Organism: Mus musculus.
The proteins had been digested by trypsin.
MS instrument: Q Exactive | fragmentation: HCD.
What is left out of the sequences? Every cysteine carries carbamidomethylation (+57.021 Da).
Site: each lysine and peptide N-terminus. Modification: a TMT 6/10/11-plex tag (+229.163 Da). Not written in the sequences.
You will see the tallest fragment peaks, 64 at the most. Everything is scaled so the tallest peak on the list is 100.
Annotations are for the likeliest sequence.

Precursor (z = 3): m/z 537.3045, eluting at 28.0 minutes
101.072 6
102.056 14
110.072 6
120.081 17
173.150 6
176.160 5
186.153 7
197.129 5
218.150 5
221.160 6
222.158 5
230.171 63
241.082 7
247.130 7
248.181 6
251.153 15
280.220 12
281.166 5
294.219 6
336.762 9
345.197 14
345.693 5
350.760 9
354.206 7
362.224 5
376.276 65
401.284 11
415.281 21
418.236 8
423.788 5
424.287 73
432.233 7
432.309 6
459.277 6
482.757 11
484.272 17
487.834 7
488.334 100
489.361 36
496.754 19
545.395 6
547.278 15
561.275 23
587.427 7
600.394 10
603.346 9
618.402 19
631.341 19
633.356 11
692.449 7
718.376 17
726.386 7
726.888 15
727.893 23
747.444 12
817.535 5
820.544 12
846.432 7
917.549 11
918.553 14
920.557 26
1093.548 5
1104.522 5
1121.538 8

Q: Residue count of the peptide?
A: Number of residues: 9.

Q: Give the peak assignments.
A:
m/z 376.276: y1
m/z 489.361: y2
m/z 618.402: y3
m/z 747.444: y4
m/z 633.356: y8++
m/z 345.197: b1
m/z 251.153: b2++
m/z 432.233: b5++
m/z 496.754: b6++
m/z 1121.538: b7
m/z 561.275: b7++
m/z 600.394: y3-H2O
m/z 484.272: b2-NH3
m/z 631.341: b3-NH3
m/z 718.376: b4-NH3
m/z 846.432: b5-NH3
m/z 1104.522: b7-NH3
m/z 1093.548: a7
m/z 101.072: imm Q
m/z 102.056: imm E
m/z 120.081: imm F
m/z 230.171: tag ion

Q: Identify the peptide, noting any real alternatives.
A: DRFSQEEIK
Confidence: 99%

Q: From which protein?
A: Myosin regulatory light chain 11 (Myl11, P97457), residues 129 to 137; number of other genes with the same peptide: 1.

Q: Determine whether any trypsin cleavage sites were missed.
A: After R2; 1 in total.

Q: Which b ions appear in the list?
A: b1, b2, b5, b6 and b7.

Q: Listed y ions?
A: y1, y2, y3, y4 and y8.